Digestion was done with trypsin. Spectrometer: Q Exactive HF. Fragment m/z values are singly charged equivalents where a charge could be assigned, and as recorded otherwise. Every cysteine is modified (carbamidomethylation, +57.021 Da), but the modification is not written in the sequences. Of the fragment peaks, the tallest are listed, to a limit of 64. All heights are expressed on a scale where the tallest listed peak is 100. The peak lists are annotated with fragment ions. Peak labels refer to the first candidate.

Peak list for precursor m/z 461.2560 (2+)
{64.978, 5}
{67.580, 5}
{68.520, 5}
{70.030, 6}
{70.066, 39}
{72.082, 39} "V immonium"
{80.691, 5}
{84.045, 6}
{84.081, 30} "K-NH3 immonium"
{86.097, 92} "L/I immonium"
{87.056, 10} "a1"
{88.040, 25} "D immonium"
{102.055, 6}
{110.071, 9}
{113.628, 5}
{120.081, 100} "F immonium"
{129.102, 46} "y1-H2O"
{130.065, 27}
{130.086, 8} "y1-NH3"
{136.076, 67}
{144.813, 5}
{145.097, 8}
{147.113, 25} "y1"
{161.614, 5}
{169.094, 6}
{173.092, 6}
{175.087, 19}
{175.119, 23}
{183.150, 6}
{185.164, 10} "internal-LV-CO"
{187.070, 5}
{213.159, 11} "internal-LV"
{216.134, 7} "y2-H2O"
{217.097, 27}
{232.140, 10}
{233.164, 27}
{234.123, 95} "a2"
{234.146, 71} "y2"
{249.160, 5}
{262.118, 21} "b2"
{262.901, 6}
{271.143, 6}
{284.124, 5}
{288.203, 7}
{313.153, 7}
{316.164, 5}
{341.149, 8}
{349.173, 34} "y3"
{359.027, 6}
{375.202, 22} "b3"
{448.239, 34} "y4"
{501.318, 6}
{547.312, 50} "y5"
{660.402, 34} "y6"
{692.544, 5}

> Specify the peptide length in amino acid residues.
The peptide has 8 residues.

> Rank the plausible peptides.
NFLVVDSK
Confidence: 0.99

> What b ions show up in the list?
b2 and b3.